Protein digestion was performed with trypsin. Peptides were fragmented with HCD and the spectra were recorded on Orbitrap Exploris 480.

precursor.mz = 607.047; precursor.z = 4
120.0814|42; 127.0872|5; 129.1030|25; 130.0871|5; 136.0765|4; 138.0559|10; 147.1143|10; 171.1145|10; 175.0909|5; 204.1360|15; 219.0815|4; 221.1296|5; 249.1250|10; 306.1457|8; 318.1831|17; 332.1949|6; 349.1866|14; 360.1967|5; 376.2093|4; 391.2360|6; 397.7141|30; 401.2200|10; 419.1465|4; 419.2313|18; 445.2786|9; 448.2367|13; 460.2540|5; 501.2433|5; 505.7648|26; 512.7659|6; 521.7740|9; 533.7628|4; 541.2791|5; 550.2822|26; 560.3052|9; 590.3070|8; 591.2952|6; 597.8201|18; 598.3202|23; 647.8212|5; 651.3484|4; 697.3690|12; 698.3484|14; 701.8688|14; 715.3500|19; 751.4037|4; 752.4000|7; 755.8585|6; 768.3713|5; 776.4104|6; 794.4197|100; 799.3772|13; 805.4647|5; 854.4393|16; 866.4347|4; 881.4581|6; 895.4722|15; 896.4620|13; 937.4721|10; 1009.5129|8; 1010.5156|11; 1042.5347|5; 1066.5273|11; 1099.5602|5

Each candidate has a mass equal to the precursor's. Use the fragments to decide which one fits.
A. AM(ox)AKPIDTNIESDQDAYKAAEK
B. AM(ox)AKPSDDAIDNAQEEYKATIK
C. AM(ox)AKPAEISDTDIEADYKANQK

Best fit: C
Matches among the b and y ions: 3 for A, 2 for B and 15 for C.

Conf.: 99%
Interpreted peaks: y1-H2O (129.1030); y1-NH3 (130.0871); imm. Y (136.0765); y1 (147.1143); b2 (219.0815); y6^2 (376.2093); y4 (460.2540); y9^2 (533.7628); y10^2 (590.3070); y11^2 (647.8212); b7-CH4SO (651.3484); y12^2 (698.3484); b7 (715.3500); y6 (751.4037); y13^2 (755.8585); y14^2 (799.3772); y7 (866.4347); y8 (937.4721); y9 (1066.5273)
Likely co-fragmented peptide: LGFTPHDIQGK (2+), giving b2 (171.1145); y2 (204.1360); b3 (318.1831); y3 (332.1949); b4 (419.2313); y4 (445.2786); y5 (560.3052); y6 (697.3690); b7 (768.3713); y7 (794.4197); b8 (881.4581); y8 (895.4722); b9 (1009.5129); y9 (1042.5347); y10 (1099.5602)